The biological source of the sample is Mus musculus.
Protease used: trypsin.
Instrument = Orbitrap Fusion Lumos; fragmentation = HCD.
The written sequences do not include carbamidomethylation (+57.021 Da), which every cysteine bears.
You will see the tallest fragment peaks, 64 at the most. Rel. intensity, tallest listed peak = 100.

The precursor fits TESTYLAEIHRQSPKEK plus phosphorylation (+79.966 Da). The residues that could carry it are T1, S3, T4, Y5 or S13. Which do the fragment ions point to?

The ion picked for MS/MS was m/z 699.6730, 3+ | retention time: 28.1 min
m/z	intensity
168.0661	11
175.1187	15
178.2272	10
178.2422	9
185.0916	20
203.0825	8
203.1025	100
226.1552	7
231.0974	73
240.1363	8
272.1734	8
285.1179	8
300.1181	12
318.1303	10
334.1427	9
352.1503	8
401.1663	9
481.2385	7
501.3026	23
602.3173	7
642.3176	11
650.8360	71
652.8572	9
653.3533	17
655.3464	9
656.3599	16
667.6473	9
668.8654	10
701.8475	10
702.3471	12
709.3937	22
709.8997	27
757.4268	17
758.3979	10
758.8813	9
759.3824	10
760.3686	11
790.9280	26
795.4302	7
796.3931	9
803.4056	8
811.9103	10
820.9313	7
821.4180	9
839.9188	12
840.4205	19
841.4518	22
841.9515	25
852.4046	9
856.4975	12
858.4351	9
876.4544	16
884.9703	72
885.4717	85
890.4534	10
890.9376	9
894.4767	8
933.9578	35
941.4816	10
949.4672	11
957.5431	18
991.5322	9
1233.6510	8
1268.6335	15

y11^2 at 701.8475 and y12^2 at 758.3979 can be matched with the modification on S13, but not with it on Y5. Judged by y11^2 at 701.8475, y12^2 at 758.3979 and y13^2 at 839.9188, the fit is to S13 and not to T4. Modification at S13 explains y11^2 at 701.8475, y12^2 at 758.3979 and y13^2 at 839.9188; modification at S3 does not. The modified site is S13, giving TESTYLAEIHRQS(ph)PKEK.

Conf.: 99%
Matched peaks: 203.1025 [a2] | 226.1552 [internal PK] | 231.0974 [b2] | 300.1181 [b3-18] | 318.1303 [b3] | 334.1427 [internal STY-18] | 352.1503 [internal STY] | 401.1663 [b4-18] | 501.3026 [y4] | 642.3176 [b11-18^2] | 652.8572 [y11-98^2] | 701.8475 [y11^2] | 702.3471 [y11^2 13C] | 709.3937 [y12-98^2] | 709.8997 [y12-98^2 13C] | 758.3979 [y12^2] | 790.9280 [y13-98^2] | 839.9188 [y13^2] | 840.4205 [y13^2 13C] | 841.4518 [y14-98^2] | 841.9515 [y14-98^2 13C] | 884.9703 [y15-98^2] | 885.4717 [y15-98^2 13C] | 890.4534 [y14^2] | 933.9578 [y15^2] | 991.5322 [y8-98]